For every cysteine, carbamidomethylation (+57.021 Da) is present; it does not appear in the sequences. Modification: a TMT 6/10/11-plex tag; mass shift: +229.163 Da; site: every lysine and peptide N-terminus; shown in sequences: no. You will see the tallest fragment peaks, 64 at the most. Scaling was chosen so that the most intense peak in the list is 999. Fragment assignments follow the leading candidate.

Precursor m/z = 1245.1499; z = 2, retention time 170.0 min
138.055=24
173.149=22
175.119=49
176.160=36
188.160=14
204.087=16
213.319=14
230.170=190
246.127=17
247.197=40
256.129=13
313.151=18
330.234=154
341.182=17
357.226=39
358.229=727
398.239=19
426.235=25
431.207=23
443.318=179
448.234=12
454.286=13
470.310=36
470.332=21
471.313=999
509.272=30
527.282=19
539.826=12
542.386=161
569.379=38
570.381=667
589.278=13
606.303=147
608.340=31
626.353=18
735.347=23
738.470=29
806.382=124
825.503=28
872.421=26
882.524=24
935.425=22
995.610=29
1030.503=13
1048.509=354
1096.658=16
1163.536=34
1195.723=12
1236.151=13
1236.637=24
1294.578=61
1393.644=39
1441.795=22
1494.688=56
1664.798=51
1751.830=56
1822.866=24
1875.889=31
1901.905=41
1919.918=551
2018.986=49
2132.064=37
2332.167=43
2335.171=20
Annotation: {"y1+ +R": 175.119, "y3+ +CL": 448.234, "y5+ +GT": 606.303, "y6+ +E": 735.347, "y7+ +A": 806.382, "y8+ +E": 935.425, "y9+ +L": 1048.509, "y10+ +D": 1163.536, "y11+ +M": 1294.578, "y12+ +V": 1393.644, "y13+ +T": 1494.688, "y15+ +GL": 1664.798, "y16+ +S": 1751.830, "y17+ +A": 1822.866, "y18+ +P": 1919.918, "y19+ +V": 2018.986, "y20+ +L": 2132.064, "b1+ +Q": 358.229, "b2+ +L": 471.313, "b3+ +V": 570.381, "b5+ +PA": 738.470, "b6+ +S": 825.503, "b7+ +G": 882.524, "b8+ +L": 995.610, "b9+ +T": 1096.658, "b10+ +V": 1195.723, "b12+ +MD": 1441.795, "y3-NH3+": 431.207, "y5-NH3+": 589.278, "y9-H2O+": 1030.503, "y18-H2O+": 1901.905, "b2-NH3+": 454.286, "a1+": 330.234, "a2+": 443.318, "a3+": 542.386, "prec-H2O++": 1236.151, "prec-NH3++": 1236.637, "internal-PAS": 256.129, "internal-PASG": 313.151, "internal-PASGL": 426.235, "internal-PASGLT": 527.282, "intact tag": 230.170}
Peptide: QLVPASGLTVMDLEAEGTCLR
Certainty: confident, 99%
Close rivals: nothing close
Calculated mass: 2488.2868 Da
Error: -0.6 ppm
Intensity explained: 90%
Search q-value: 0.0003
Order not shown by the fragments: G17-T18, C19-L20

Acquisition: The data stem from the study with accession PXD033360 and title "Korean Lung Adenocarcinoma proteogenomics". Biological source: Homo sapiens. The sample: material: lung tissue; clinical group: never-smoker lung adenocarcinoma without EGFR or ALK alteration; extract: tryptic peptides, high-pH reversed-phase fraction, global proteome; fraction: 18. Enzymatic digestion was performed using trypsin. MS/MS on Q Exactive, fragmentation by HCD.